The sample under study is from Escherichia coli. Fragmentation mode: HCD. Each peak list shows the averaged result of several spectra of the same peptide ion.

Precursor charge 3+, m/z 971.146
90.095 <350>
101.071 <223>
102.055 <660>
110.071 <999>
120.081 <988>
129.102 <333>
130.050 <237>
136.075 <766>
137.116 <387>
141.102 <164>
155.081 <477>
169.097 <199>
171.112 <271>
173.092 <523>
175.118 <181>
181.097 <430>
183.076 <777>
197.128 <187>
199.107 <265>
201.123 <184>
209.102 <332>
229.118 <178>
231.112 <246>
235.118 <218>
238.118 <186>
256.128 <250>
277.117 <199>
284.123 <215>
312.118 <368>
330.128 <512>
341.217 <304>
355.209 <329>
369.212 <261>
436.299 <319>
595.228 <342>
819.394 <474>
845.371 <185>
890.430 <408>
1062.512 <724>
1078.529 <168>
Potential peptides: {"E(-18.01)AEFPTGIM(+15.99)LEQHAIAIPHC(+57.02)EAIHAK": "tentative, 60%"}
Peak assignments: 101.07 (imm. Q), 102.06 (imm. E), 110.07 (imm. H), 120.08 (imm. F), 129.10 (y1-H2O+), 155.08 (a2+), 183.08 (b2+), 201.12 (y2-NH3+), 238.12 (PTG-H2O internal), 256.13 (PTG internal), 284.12 (a3+), 312.12 (b3+), 355.21 (y3+), 369.21 (PTGI internal), 595.23 (PHC(+57.02)EA internal), 1062.51 (y9+)